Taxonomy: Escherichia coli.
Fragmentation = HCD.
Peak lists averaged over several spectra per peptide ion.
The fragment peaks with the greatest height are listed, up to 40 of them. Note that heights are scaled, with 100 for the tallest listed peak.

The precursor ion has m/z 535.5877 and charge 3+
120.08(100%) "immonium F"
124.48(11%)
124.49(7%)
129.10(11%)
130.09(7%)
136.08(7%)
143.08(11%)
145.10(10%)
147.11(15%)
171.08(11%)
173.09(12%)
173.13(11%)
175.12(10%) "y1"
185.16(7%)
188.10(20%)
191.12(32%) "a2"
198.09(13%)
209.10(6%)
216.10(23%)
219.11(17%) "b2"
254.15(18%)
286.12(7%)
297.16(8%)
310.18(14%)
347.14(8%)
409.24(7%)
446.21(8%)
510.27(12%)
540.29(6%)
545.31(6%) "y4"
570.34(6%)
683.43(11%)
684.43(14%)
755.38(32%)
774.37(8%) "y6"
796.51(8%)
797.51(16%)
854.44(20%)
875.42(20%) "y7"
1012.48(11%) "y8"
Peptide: FAMTAAHTNDELQR
Conf.: 90%
Mods: none
Molecular formula: C67H105N21O23S
Bonds covered: 6 of 13
Protein's organism: Escherichia coli